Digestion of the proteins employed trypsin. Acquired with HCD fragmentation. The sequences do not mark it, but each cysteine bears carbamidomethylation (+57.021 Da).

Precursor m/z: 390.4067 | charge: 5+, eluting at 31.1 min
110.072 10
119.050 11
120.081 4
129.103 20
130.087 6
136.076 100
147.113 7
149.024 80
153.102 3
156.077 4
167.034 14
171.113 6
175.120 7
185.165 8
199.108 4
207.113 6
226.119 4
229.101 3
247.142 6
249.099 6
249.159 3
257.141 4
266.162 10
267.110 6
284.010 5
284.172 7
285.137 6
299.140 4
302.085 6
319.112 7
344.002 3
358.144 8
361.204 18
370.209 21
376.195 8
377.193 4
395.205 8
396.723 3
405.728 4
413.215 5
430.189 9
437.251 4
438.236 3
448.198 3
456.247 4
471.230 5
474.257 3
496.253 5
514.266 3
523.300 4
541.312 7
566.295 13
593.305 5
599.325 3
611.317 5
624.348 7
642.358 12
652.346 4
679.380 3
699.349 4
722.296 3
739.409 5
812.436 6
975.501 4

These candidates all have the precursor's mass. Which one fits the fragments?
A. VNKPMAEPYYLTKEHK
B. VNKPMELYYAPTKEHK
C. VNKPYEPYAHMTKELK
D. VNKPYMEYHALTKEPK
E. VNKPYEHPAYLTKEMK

B
Per candidate, the matched b and y ions number 6 for A, 13 for B, 2 for C, 1 for D and 2 for E.

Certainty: firm
Annotation:
136.076,Imm-Y
370.209,y6++
129.103,y1-H2O
361.204,y6-H2O++
642.358,y5
110.072,Imm-H
266.162,y2-H2O
358.144,int PME
395.205,y3-H2O
284.172,y2
624.348,y5-H2O
147.113,y1
541.312,y4
171.113,int PT-CO
249.099,int EH-H2O
267.110,int EH
207.113,y3++
247.142,y6+++
812.436,b7
130.087,y1-NH3
593.305,int PTKEH
471.230,int PMEL
496.253,int TKEH
739.409,y6
413.215,y3
405.728,y7++
523.300,y4-H2O
699.349,b6
199.108,int PT
456.247,int PTKE
975.501,b8
229.101,int PM
396.723,y7-H2O++